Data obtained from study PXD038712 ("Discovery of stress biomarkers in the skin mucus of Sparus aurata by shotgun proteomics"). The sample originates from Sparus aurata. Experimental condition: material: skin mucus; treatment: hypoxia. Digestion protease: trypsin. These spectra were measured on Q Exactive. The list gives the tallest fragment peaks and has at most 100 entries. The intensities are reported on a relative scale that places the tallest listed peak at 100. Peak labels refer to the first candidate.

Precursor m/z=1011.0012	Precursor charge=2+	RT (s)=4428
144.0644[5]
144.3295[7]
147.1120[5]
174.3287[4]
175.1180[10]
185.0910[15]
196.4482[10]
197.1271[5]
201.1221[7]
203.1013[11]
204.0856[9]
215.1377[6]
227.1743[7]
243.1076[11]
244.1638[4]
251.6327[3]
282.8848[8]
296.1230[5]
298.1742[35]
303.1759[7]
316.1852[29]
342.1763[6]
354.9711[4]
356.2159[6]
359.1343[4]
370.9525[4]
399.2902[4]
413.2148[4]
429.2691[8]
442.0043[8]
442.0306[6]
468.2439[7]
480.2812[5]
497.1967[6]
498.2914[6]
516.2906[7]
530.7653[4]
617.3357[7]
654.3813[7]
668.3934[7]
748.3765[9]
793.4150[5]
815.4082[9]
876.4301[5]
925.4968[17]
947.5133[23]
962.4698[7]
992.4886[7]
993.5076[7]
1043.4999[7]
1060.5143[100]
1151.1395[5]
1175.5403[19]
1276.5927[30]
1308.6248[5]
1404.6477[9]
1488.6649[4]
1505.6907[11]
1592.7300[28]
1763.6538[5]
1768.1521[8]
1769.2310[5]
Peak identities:
y1 +R	175.1180
y2 +Q	303.1759
y4 +NV	516.2906
y5 +T	617.3357
y6 +M	748.3765
y7 +Q	876.4301
y9 +PS	1060.5143
y9²⁺	530.7653
y10 +D	1175.5403
y11 +T	1276.5927
y14 +STQ	1592.7300
b2 +TT	203.1013
b3 +I	316.1852
b4 +L	429.2691
b13	1404.6477
b14 +T	1505.6907
y9-NH3	1043.4999
b2-H2O	185.0910
b3-H2O	298.1742
b5-H2O	498.2914
b14-NH3	1488.6649
internal TI-H2O	197.1271
internal LS	201.1221
internal TI	215.1377
internal IL	227.1743
internal NVQ	342.1763
Proposed sequence: TTILSTQTDPSQMTNVQR
Confidence: confident
Modified residues: none
Error: -0.8 ppm
Share of listed intensity explained: 62%
Cleavages seen: 12 of 17
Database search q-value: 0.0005
Protein: Junction plakoglobin a (JUP, A0A671TTF4)